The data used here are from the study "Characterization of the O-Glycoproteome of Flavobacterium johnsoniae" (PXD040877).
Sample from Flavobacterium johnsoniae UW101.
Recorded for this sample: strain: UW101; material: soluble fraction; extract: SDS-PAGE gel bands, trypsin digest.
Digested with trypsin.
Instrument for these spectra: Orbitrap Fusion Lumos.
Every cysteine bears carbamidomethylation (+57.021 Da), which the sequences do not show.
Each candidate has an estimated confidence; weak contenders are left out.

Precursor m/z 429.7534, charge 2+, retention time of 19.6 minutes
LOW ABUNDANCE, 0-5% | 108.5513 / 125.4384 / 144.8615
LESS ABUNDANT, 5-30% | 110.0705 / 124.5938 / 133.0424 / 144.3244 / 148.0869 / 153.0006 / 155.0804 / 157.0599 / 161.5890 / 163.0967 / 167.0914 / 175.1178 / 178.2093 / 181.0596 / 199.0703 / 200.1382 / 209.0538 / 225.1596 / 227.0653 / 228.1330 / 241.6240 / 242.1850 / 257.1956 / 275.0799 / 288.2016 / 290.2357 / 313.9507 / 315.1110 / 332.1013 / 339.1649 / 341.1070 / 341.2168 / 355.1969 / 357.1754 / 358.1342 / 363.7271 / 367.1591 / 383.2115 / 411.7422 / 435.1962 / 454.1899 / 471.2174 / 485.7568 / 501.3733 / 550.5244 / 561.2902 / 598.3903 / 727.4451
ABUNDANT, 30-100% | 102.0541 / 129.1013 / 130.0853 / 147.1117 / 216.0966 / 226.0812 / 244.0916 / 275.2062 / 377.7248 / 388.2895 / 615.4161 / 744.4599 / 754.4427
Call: NENLIKK, probability 0.65; NENLLKK, probability 0.30
The sequence fits with Ile and with Leu.
Fragment annotation for the leading candidate: y1-H2O 129.10; y5 615.42; a2 216.10; b2 244.09; y2 275.21; y1 147.11; y6 744.46; b2-H2O 226.08; y3 388.29; y1-NH3 130.09; imm E 102.05; y4 501.37; NL-CO internal 200.14; IK internal 242.19; b3 358.13; y6-H2O++ 363.73; NL internal 228.13; NLI internal 341.22; y5-NH3 598.39; b4 471.22; y2-H2O 257.20; ENL-H2O internal 339.16; ENL internal 357.18; b2-NH3 227.07; b4-NH3 454.19; b3-NH3 341.11